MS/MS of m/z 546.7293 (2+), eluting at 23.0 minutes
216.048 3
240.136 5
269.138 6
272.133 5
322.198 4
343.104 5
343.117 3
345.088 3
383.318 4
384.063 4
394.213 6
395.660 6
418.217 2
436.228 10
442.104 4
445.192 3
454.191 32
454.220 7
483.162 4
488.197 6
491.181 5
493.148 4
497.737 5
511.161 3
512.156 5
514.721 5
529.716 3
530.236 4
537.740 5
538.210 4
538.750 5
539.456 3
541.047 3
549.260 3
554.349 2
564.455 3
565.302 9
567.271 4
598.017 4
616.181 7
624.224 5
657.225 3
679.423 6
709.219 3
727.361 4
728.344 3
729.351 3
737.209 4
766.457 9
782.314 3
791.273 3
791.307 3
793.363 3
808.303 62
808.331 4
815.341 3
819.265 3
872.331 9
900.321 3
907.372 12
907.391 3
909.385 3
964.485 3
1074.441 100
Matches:
* QGVY(+79.97)ENFR - 90%
Elemental formula: C45H66N13O17P
Calculated monoisotopic mass: 1091.4437 Da
Precursor error: +0.3 ppm
Explained intensity: 31%
Bonds covered: 3 of 7
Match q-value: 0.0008
Residues whose order the peaks leave open: Q1-G2, Y4-E5, N6-R8
Peak annotations:
216.048 3 none
240.136 5 none
269.138 6 none
272.133 5 none
322.198 4 none
343.104 5 none
343.117 3 none
345.088 3 none
383.318 4 none
384.063 4 none
394.213 6 none
395.660 6 none
418.217 2 y3-H2O+
436.228 10 y3+
442.104 4 none
445.192 3 y6-H2O++
454.191 32 y6++
454.220 7 none
483.162 4 none
488.197 6 none
491.181 5 none
493.148 4 none
497.737 5 prec-H3PO4++
511.161 3 b4-NH3+
512.156 5 none
514.721 5 none
529.716 3 none
530.236 4 none
537.740 5 none
538.210 4 prec-NH3++
538.750 5 none
539.456 3 none
541.047 3 none
549.260 3 none
554.349 2 none
564.455 3 none
565.302 9 none
567.271 4 none
598.017 4 none
616.181 7 none
624.224 5 none
657.225 3 b5+
679.423 6 none
709.219 3 none
727.361 4 none
728.344 3 none
729.351 3 none
737.209 4 none
766.457 9 none
782.314 3 none
791.273 3 y5-NH3+
791.307 3 none
793.363 3 none
808.303 62 y5+
808.331 4 none
815.341 3 none
819.265 3 none
872.331 9 none
900.321 3 b7-H2O+
907.372 12 y6+
907.391 3 none
909.385 3 none
964.485 3 none
1074.441 100 none

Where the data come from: The material is from Homo sapiens. The sample: strain: HEK293T; material: cell lysate; extract: TiO2 phosphopeptide enrichment. The protease used was trypsin.